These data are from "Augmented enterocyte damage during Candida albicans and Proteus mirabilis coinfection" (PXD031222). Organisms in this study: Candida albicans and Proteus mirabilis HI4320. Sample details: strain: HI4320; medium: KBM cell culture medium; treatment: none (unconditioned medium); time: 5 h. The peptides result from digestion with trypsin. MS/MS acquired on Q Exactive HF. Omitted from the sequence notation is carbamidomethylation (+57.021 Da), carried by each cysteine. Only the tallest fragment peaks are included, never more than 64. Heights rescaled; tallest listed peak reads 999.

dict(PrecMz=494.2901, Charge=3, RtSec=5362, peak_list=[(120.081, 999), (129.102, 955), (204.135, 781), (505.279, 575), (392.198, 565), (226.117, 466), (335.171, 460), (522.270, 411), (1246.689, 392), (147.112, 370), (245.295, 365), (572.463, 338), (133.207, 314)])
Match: EGKPQPLLILGMGK
Confidence in the match: good, 90%
Mods: none
Theoretical neutral mass: 1479.8483 Da
Precursor error: +0.1 ppm
Intensity explained: 66%
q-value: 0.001
Fragment matches: y1 147.112 | y2 204.135 | y3 335.171 | y4 392.198 | y5 505.279 | y1-H2O 129.102 | b5-H2O 522.270 | int PQ 226.117